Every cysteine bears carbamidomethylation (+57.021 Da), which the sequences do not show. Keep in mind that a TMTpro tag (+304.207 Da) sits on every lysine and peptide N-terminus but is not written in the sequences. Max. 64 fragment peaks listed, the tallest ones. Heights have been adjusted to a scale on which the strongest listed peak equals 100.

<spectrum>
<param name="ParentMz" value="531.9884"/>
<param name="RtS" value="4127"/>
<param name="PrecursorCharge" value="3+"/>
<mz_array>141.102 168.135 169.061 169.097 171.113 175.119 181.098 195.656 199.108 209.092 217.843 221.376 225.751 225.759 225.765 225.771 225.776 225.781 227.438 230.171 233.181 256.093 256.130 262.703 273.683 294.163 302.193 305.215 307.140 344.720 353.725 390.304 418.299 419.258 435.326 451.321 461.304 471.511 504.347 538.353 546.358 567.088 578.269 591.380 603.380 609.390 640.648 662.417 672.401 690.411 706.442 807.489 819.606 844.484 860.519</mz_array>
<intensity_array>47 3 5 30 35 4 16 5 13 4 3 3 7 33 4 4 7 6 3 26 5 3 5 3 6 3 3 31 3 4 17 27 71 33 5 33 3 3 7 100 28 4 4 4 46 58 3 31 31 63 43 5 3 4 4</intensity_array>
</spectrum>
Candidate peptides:
1. IQGSPTPASK	secure, 99%
Mods: only the fixed ones
Theoretical neutral mass: 1592.9383 Da
Intensity explained: 77%
Cleavages seen: 9 of 9
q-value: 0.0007
Source protein: Caskin-1 (Caskin1, Q8VHK2)
Protein's organism: Rattus norvegicus
Observed mass: 1592.943 Da
Residues the ladder does not order: none
Fragment annotation: 451.321 (y1); 538.353 (y2); 609.390 (y3); 706.442 (y4); 353.725 (y4 2+); 807.489 (y5); 418.299 (b1); 546.358 (b2); 603.380 (b3); 690.411 (b4); 591.380 (y3-H2O); 344.720 (y4-H2O 2+); 672.401 (b4-H2O); 390.304 (a1); 662.417 (a4); 141.102 (internal-PA-CO); 169.097 (internal-PA); 171.113 (internal-PT-CO); 181.098 (internal-PT-H2O); 199.108 (internal-PT); 256.130 (internal-PAS); 305.215 (intact tag)

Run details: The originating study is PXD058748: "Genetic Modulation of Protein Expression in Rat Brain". Sampled organism(s): Rattus norvegicus. Sample details: material: whole brain. Proteolysis was carried out with trypsin. Recorded with HCD fragmentation (instrument: Orbitrap Fusion).